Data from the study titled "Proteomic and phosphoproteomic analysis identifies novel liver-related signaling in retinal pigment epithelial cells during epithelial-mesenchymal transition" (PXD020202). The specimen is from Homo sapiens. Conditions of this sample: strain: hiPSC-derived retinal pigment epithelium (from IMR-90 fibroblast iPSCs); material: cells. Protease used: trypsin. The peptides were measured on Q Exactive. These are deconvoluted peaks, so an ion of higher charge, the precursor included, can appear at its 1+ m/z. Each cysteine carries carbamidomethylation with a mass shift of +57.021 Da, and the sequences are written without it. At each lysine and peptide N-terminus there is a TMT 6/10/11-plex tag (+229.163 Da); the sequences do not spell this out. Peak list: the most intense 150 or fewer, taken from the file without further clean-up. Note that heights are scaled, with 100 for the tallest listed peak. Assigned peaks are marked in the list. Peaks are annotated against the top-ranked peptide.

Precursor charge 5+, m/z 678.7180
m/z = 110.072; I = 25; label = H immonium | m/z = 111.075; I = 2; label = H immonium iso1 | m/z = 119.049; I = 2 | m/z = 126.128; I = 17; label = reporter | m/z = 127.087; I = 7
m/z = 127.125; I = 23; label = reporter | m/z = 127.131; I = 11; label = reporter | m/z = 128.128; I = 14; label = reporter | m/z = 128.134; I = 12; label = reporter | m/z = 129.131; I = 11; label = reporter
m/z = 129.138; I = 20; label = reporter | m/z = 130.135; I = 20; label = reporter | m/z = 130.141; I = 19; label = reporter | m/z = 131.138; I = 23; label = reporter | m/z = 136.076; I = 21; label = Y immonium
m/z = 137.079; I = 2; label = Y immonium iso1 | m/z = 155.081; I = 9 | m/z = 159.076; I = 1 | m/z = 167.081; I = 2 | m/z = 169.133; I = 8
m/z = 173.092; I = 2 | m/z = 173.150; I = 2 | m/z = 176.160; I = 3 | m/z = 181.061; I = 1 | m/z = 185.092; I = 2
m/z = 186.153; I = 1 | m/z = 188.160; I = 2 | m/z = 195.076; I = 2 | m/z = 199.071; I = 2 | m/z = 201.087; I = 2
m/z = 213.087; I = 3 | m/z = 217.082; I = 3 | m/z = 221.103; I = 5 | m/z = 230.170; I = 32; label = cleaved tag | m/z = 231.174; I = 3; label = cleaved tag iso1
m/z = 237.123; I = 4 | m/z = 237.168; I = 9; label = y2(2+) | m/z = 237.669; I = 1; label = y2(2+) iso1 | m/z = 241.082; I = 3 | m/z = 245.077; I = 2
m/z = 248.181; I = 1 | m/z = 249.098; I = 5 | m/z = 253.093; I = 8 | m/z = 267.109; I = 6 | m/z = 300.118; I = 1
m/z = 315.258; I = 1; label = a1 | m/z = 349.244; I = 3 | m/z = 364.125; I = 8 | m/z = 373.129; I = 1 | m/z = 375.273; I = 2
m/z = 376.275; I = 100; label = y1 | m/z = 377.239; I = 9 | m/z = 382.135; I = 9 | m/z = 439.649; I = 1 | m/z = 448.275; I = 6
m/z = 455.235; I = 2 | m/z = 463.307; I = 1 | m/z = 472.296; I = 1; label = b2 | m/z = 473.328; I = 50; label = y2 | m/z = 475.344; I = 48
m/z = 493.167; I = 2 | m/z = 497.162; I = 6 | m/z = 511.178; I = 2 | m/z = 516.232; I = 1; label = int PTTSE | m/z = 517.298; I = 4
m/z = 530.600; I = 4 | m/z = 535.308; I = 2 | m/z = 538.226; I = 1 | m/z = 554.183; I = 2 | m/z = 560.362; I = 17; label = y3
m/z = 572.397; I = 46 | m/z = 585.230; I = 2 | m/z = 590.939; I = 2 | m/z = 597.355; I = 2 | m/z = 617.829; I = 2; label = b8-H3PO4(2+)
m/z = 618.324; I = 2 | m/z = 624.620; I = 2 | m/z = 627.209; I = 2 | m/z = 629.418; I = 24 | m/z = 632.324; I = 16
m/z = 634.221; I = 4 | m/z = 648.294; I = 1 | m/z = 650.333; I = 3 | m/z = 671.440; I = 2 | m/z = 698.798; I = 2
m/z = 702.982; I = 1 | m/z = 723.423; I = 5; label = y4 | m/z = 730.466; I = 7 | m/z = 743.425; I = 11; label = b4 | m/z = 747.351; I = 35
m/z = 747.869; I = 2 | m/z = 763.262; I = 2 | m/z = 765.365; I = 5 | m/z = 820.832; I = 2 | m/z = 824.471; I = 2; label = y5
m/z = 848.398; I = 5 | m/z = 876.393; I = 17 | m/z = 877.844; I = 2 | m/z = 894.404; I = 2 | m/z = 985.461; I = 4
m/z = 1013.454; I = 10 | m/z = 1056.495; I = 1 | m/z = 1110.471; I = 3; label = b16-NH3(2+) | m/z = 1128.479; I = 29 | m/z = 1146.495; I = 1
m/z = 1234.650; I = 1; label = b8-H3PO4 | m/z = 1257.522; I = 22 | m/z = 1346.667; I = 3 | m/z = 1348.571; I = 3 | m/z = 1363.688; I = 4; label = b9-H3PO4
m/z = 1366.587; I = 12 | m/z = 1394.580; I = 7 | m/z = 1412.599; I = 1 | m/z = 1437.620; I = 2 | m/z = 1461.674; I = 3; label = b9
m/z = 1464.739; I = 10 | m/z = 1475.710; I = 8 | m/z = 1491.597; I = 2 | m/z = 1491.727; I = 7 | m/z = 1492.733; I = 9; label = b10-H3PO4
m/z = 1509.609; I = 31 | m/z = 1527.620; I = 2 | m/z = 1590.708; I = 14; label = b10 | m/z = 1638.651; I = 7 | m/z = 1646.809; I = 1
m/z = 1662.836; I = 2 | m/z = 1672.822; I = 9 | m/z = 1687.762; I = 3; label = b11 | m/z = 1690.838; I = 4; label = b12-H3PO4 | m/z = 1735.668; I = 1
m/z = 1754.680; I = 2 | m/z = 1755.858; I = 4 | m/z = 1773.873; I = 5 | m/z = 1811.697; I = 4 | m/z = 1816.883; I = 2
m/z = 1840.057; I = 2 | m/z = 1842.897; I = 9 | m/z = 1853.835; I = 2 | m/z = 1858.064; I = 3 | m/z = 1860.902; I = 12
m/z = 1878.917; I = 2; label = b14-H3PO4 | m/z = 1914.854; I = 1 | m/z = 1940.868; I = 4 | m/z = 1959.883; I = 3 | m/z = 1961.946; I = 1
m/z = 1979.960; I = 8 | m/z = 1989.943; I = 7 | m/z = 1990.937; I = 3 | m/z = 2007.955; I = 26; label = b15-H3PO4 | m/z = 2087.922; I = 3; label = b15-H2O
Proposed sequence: IERDS[Phospho]REHEEPTTSEMAEETYSPK
Reliability: confident
PTMs: phosphorylation on S5
Calculated monoisotopic mass: 3388.5536 Da
Precursor error: +0.0 ppm
Matched intensity: 45%
From protein: Insulin-like growth factor-binding protein 5 (IGFBP5, P24593)
Protein's organism: Homo sapiens